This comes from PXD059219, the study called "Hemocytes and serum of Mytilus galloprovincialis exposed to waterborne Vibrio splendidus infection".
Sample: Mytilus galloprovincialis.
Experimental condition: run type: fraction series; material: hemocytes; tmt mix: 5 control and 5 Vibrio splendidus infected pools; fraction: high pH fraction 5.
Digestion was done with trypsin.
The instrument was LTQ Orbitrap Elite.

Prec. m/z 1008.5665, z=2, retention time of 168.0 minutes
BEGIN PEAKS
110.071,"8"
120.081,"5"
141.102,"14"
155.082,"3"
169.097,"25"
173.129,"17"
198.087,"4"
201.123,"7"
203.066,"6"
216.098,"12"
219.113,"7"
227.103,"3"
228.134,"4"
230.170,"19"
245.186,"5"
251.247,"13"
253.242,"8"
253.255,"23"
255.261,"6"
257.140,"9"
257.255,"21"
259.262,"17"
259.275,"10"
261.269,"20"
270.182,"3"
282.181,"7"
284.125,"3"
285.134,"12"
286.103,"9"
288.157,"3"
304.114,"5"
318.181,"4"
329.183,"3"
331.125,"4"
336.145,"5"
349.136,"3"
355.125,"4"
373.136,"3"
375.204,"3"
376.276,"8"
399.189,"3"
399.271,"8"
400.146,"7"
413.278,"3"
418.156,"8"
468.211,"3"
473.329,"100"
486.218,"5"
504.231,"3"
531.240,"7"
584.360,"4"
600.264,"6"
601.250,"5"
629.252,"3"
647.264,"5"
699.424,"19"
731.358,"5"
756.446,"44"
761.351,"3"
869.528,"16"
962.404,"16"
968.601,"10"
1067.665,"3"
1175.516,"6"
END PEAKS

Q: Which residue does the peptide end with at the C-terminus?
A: K (lysine).

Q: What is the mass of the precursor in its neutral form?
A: It is 2015.118 Da, since (m/z − 1.00728) × 2 gives that value.

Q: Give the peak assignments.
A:
376.276  y1 +K(tmt)
473.329  y2 +P
699.424  y4 +PE
756.446  y5 +G
869.528  y6 +I
968.601  y7 +V
1067.665  y8 +V
201.123  b2 +SI
288.157  b3 +S
504.231  b5 +DT
731.358  b7 +NI
584.360  y3-H2O
486.218  b5-H2O
600.264  b6-H2O
601.250  b6-NH3
173.129  a2
155.082  internal GP
198.087  internal TN-H2O
203.066  internal SD
216.098  internal TN
219.113  internal FA
227.103  internal PE
228.134  internal NI
270.182  internal AVV
284.125  internal GPE
286.103  internal SDT-H2O
304.114  internal SDT
318.181  internal FAV
329.183  internal TNI
331.125  internal DTN
375.204  internal NIF
418.156  internal SDTN
120.081  Imm-F
230.170  cleaved tag

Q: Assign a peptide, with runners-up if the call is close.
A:
  SISDTNIFAVVIGPEPK(tmt) 99%

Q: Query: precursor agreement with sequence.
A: m/z (calc) = 1008.5644; error = +2.1 ppm.

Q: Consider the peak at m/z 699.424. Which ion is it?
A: m/z 699.424 is y4: the last 4 residues (PEPK), charge 1+.